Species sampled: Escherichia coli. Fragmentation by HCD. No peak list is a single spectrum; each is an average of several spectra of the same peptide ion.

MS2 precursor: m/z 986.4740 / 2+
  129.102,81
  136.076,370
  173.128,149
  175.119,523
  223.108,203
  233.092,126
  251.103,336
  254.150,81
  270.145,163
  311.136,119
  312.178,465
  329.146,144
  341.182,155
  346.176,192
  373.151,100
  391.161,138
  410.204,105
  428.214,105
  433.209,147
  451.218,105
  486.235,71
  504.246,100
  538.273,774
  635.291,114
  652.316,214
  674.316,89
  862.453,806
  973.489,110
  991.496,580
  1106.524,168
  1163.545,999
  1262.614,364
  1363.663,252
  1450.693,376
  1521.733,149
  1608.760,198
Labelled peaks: Y immonium (136.076); y1 (175.119); a2 (223.108); b2-H2O (233.092); b2 (251.103); y2 (312.178); b3-H2O (346.176); b4-H2O (433.209); b4 (451.218); b5-H2O (504.246); y4 (538.273); y5-NH3 (635.291); y5 (652.316); y7 (862.453); y8-H2O (973.489); y8 (991.496); y9 (1106.524); y10 (1163.545); y11 (1262.614); y12 (1363.663); y13 (1450.693); y14 (1521.733); y15 (1608.760)
ID: YSISASTVGDEPLNPEHR
How sure: secure
Modifications: none
Formula: C84H130N24O31
Monoisotopic mass: 1970.9334 Da
Intensity explained: 84%
Bond coverage: 14 of 17
Protein match: Glucans biosynthesis glucosyltransferase H (mdoH, P62517)
Residues the ladder does not order: Y1-S2, P12-L13, P15-E16